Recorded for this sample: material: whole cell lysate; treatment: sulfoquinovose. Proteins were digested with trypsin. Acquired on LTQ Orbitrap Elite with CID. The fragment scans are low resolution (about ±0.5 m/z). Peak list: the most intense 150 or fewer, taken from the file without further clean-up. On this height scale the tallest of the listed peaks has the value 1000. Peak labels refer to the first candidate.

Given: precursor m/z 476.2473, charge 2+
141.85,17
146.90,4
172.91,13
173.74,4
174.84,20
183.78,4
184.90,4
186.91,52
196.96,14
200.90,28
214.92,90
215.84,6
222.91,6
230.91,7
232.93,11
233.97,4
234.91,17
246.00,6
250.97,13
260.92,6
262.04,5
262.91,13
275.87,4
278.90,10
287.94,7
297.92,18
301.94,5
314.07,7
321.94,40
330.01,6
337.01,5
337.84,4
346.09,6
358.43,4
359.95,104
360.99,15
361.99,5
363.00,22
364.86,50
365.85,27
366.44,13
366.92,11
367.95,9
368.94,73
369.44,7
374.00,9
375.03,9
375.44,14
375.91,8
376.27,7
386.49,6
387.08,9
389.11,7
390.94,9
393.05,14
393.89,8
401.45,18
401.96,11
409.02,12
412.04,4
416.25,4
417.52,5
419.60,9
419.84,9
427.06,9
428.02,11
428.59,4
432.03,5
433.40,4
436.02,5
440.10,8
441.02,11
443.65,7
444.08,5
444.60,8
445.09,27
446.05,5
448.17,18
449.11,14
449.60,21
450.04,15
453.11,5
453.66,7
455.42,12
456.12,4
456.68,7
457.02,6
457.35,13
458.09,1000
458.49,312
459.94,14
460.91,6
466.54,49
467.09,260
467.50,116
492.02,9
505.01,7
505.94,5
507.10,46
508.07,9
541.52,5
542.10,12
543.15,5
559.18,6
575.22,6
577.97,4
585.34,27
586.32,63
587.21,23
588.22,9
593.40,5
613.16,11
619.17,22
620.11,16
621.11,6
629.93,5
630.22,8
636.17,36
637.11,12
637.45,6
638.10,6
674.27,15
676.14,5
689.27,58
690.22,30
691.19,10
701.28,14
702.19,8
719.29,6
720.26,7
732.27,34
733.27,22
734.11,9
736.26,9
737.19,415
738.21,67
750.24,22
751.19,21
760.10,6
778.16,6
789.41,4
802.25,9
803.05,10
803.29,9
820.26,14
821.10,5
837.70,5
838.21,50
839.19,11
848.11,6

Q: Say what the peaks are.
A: 321.94 y2, 507.10 y4, 636.17 y5, 737.19 y6, 838.21 y7, 214.92 b2, 445.09 b4, 619.17 y5-NH3, 359.95 y6-H2O++, 186.91 a2, 467.09 parent-H2O++, 446.05 b4 13C, 508.07 y4 13C, 637.11 y5 13C, 738.21 y6 13C, 839.19 y7 13C

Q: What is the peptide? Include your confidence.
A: ITTENAFR (high)

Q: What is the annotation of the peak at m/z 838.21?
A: m/z 838.21 corresponds to y7, i.e. the last 7 residues (TTENAFR), charge 1+.

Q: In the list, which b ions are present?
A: b2 and b4.